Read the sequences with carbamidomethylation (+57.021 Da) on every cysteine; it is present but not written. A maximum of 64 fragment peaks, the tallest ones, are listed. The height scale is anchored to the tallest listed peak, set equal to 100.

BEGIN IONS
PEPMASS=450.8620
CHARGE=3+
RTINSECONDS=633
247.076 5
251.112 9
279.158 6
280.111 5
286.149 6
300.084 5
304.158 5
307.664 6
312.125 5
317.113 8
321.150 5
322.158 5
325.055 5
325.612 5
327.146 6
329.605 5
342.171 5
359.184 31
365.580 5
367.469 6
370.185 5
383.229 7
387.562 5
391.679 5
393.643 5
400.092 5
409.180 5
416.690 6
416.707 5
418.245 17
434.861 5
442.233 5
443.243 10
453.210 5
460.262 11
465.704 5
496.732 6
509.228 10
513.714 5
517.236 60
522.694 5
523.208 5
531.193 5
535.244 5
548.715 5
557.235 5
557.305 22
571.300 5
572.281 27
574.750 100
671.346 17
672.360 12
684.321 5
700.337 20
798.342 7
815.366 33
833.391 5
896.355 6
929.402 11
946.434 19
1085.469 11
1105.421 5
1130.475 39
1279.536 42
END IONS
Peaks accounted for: y2 +ER (304.158), y3 +R (460.262), y5++ +QE (359.184), y7 +ND (946.434), y8++ +S (517.236), y9++ +D (574.750), y10 +M (1279.536), y2-H2O (286.149), y4-H2O (571.300), y4-NH3 (572.281), y5-NH3 (700.337), y6-NH3 (815.366), y7-NH3 (929.402), y9-H2O (1130.475), int(MD) (247.076)
Assignment: AMDSNDQERER
Certainty: 99%
PTMs: none; Precursor mass error: +0.9 ppm; Intensity explained: 56%; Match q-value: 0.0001; Protein match: Large ribosomal subunit assembly factor BipA (bipA, A0A0H3C6J8); Organism: Caulobacter vibrioides; Measured neutral mass: 1349.564 Da; Stretches of unproven order: N5-D6, Q7-E8, E10-R11

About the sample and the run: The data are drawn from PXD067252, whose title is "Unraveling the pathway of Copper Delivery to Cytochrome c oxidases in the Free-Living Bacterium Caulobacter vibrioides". The sample was taken from Caulobacter vibrioides NA1000. Sample details: strain: NA1000; material: whole cells. Proteins were digested with trypsin. Instrument = timsTOF Pro.